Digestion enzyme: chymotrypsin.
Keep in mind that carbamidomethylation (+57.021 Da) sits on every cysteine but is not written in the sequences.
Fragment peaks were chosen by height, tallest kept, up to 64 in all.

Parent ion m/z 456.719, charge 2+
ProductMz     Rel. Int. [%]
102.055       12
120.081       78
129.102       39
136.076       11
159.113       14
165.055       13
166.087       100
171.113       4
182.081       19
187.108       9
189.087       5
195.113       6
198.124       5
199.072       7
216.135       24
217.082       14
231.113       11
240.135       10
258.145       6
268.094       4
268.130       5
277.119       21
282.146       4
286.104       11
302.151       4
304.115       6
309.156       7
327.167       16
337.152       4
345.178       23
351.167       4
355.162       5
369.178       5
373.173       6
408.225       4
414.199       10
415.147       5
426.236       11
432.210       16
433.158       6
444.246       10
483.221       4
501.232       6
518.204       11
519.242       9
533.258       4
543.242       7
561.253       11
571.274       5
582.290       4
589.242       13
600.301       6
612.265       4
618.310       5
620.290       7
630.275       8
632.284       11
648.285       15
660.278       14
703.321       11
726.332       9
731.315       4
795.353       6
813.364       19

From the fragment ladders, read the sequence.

Precursor neutral mass is 911.423 Da (m/z 456.719, charge state 2+).

y ions, from the C-terminus, starting at water plus a proton (19.018):
y1 166.087: +147.069 = F
y 726.332: +560.245 = a gap, left open
y 813.364: +87.032 = S
Remaining mass between the last y ion and MH+: 99.07 = V

For the b series, read from the N-terminus and start from a proton (1.007):
b2 187.108: +186.101 = maybe S + V; order not shown
b4 444.246: +257.138 = maybe E + K, or R + T; order not shown
b6 618.310: +174.064 = perhaps S + S
Gap between the last b ion and the whole peptide (MH+, less water): 276.11 = maybe E + F; order not shown

Across the two ladders, b 618.310 to the complement of y 166.087: 129.04 = E

Result: VS{257.138}{174.064}EF, incomplete where a mass is shown.

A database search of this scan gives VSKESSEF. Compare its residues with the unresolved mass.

The gap of 257.138 is KE, calculated 257.138.
The gap of 174.064 is SS, calculated 174.064.
Its calculated mass is 911.424 Da, and the precursor gives 911.423.

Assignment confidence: almost certain, 99%
Fragment ions:
mz,ion
102.055,imm E
120.081,imm F
159.113,a2
166.087,y1
187.108,b2
277.119,y2-H2O
286.104,ESS-H2O internal
304.115,ESS internal
327.167,SKE-H2O internal
345.178,SKE internal
426.236,b4-H2O
432.210,SKES internal
433.158,ESSE internal
444.246,b4
600.301,b6-H2O
618.310,b6
726.332,y6
795.353,y7-H2O
813.364,y7